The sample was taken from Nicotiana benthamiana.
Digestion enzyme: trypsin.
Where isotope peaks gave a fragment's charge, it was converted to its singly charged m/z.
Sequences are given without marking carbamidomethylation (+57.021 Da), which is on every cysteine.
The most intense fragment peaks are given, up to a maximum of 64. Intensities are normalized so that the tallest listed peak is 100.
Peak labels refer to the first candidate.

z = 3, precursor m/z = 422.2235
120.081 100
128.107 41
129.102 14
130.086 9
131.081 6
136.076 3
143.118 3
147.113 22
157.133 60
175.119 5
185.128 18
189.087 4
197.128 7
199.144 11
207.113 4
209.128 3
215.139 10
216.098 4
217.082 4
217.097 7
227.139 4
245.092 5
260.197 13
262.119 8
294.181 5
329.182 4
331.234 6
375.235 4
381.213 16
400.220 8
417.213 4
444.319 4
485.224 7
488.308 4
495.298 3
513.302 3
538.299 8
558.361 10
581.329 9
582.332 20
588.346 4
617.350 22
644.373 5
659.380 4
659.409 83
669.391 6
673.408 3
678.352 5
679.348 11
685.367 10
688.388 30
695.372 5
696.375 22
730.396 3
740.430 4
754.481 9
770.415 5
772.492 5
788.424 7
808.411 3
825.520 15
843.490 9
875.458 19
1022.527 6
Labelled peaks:
| m/z | ion |
|---|---|
| 175.119 | y1 |
| 588.346 | y5 |
| 659.380 | y6 |
| 788.424 | y7 |
| 875.458 | y8 |
| 1022.527 | y9 |
| 770.415 | y7-H2O |
| 215.139 | a2 |
| 120.081 | immonium F |
Proposed peptides:
  ELFSEAGDIKR (prob. 0.65)
  ELFSEAGDLKR (prob. 0.35)
The sequence fits with Ile and with Leu.